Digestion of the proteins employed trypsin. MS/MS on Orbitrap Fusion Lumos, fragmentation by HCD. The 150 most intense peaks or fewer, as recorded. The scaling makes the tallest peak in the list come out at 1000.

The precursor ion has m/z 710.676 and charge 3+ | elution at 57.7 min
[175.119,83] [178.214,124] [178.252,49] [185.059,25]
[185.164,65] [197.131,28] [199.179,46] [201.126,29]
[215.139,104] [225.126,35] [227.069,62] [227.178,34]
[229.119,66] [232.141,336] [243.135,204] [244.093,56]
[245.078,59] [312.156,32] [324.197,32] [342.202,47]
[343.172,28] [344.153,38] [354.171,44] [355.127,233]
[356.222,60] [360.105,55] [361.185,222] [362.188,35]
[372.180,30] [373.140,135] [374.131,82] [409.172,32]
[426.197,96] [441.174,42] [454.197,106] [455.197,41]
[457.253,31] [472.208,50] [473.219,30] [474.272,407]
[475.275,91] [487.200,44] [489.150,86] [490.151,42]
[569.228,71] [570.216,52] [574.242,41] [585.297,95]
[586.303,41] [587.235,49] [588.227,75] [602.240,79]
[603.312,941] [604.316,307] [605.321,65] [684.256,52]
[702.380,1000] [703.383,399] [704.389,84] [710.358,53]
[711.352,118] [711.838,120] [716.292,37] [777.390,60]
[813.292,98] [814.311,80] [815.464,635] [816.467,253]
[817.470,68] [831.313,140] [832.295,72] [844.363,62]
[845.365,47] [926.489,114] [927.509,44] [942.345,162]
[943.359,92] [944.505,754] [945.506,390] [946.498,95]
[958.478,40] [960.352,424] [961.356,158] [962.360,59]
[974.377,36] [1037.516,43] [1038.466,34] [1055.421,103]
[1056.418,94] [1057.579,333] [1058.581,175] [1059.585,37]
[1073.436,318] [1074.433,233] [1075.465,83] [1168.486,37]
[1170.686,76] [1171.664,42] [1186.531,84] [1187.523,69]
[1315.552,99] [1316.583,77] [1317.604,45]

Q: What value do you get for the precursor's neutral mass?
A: Result 2129.006 Da; calc: (m/z − 1.00728) × 3.

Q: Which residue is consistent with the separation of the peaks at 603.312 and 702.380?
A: A residue mass of 99.068, that of valine (V), matches the observed gap of 99.068.

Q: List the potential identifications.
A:
  EDQVDDEELLELVELEGR (prob. 99%)

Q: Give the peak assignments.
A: 702.380 y6, 603.312 y5, 944.505 y8, 815.464 y7, 960.352 b8, 474.272 y4, 703.383 y6 isotope, 945.506 y8 isotope, 232.141 y2, 1057.579 y9, 1073.436 b9, 604.316 y5 isotope, 816.467 y7 isotope, 355.127 b3-H2O, 1074.433 b9 isotope, 361.185 y3, 243.135 internal-EL, 1058.581 y9 isotope, 942.345 b8-H2O, 961.356 b8 isotope, 831.313 b7, 373.140 b3, 926.489 y8-H2O, 454.197 b4-H2O, 215.139 internal-EL-CO, 1055.421 b9-H2O, 1315.552 b11, 813.292 b7-H2O, 585.297 y5-H2O, 1056.418 b9-H2O isotope, 475.275 y4 isotope, 489.150 internal-DDEE, 704.389 y6 2nd isotope, 1186.531 b10, 175.119 y1, 1170.686 y10, 569.228 b5-H2O, 817.470 y7 2nd isotope, 229.119 internal-VE, 605.321 y5 2nd isotope, 227.069 b2-H2O, 356.222 internal-ELL, 962.360 b8 2nd isotope, 245.078 b2, 244.093 internal-DQ, 360.105 internal-DDE, 570.216 b5-NH3, 684.256 b6-H2O, 472.208 b4, 587.235 b5, 342.202 internal-ELV, 490.151 internal-DDEE isotope, 455.197 b4-H2O isotope, 586.303 y5-H2O isotope, 344.153 y3-NH3, 1059.585 y9 2nd isotope, 1168.486 b10-H2O, 362.188 y3 isotope, 225.126 internal-EL-H2O, 227.178 internal-LL, 372.180 internal-EEL, 201.126 internal-VE-CO, 343.172 y3-H2O

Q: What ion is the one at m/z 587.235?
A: The signal at m/z 587.235 corresponds to b5, namely the first 5 residues (EDQVD), charge 1+.

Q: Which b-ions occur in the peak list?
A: b2, b3, b4, b5, b7, b8, b9, b10 and b11.